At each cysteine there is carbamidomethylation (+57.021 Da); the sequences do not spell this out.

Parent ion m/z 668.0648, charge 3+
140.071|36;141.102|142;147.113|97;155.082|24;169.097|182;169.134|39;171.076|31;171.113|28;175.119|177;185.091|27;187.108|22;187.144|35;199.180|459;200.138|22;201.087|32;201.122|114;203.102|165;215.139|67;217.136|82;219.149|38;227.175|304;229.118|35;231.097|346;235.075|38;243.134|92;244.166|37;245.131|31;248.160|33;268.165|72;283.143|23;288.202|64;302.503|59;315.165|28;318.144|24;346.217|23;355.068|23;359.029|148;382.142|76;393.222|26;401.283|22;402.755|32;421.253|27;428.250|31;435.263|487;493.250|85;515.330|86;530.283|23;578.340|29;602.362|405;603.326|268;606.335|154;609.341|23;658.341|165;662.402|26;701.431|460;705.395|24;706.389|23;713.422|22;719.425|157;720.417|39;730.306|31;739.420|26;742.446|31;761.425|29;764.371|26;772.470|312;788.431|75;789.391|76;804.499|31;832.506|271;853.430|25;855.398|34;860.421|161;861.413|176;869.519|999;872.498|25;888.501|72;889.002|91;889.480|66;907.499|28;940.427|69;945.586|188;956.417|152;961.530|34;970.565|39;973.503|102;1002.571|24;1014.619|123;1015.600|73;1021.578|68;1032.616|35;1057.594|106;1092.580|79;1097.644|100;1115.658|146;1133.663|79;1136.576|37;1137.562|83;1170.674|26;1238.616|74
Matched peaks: 175.119 -> y_1 +R | 288.202 -> y_2 +I | 401.283 -> y_3 +I | 515.330 -> y_4 +N | 602.362 -> y_5 +S | 701.431 -> y_6 +V | 772.470 -> y_7 +A | 869.519 -> y_8 +P | 435.263 -> y_8^2+ | 970.565 -> y_9 +T | 1057.594 -> y_10 +S | 1170.674 -> y_11 +L | 739.420 -> y_14^2+ +HGI | 888.501 -> y_17^2+ +IGQ | 227.175 -> b_2 +LL | 662.402 -> b_6 | 719.425 -> b_7 +G | 832.506 -> b_8 +I | 945.586 -> b_9 +L | 1032.616 -> b_10 +S | 1133.663 -> b_11 +T | 1014.619 -> b_10-H2O | 1015.600 -> b_10-NH3 | 1115.658 -> b_11-H2O | 199.180 -> a_2 | 141.102 -> internal PA-CO | 169.097 -> internal PA | 171.113 -> internal IG | 187.108 -> internal VS | 201.122 -> internal LS | 268.165 -> internal PAV | 315.165 -> internal SNI | 421.253 -> internal HGIL | 428.250 -> internal SNII | 889.002 -> y_17^2+ iso1
Peptide: LLIGQHGILSTPAVSNIIR [almost certain, 99%]
Formula: C90H156N26O25
Calculated mass: 2001.1735 Da
Intensity explained: 58%
Cleavages seen: 15 of 18
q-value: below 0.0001
Protein match: phosphoglucomutase (alpha-D-glucose-1,6-bisphosphate-dependent) (100124235, A0A7M7LMW8)
Protein positions: 86-104
Precursor neutral mass: 2001.173 Da

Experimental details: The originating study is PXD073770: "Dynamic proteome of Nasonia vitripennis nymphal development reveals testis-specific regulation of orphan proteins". Sample species: Nasonia vitripennis. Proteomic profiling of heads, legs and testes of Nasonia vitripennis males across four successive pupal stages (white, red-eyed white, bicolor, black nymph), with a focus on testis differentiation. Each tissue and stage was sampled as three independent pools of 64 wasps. Proteolytic enzyme: trypsin. Which instrument? Q Exactive HF.